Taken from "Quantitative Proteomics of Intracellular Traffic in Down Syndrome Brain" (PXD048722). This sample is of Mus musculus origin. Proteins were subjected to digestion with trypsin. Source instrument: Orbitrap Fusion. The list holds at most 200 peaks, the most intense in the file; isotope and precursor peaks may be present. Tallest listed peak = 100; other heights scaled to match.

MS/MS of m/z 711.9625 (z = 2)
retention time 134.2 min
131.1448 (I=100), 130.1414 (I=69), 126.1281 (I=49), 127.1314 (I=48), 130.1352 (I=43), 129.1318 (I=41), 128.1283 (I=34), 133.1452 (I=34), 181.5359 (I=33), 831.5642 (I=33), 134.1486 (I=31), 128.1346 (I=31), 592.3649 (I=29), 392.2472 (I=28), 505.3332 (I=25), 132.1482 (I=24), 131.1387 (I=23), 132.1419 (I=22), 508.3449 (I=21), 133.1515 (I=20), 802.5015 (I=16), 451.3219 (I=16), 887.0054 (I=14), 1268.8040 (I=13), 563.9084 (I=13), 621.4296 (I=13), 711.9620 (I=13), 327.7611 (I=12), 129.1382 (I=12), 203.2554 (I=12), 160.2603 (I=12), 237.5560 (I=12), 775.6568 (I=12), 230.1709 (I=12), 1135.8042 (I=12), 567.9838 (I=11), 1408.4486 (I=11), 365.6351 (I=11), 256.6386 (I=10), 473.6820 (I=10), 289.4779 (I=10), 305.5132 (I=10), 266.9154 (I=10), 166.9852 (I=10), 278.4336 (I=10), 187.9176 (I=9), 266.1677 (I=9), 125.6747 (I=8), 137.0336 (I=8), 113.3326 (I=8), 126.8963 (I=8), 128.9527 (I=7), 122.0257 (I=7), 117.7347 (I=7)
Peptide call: [TMTpro]-SLSPIIGK[TMTpro]
P(correct): 0.99
Other contenders: nothing close
Elemental formula: C53[13C]14H117N11[15N]4O17; Precursor error: +0.1 ppm; Explained intensity: 70%; Cleavages seen: 6 of 7; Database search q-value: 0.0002; Species: Mus musculus; Observed mass: 1421.910 Da
Marked peaks: 126.1281 = reporter ion, 127.1314 = reporter ion, 128.1283 = reporter ion, 128.1346 = reporter ion, 129.1318 = reporter ion, 129.1382 = reporter ion, 130.1352 = reporter ion, 130.1414 = reporter ion, 131.1387 = reporter ion, 131.1448 = reporter ion, 132.1419 = reporter ion, 132.1482 = reporter ion, 133.1452 = reporter ion, 133.1515 = reporter ion, 134.1486 = reporter ion, 392.2472 = b1+, 451.3219 = y1+, 505.3332 = b2+, 508.3449 = y2+, 592.3649 = b3+, 621.4296 = y3+, 711.9620 = parent++, 802.5015 = b5+, 831.5642 = y5+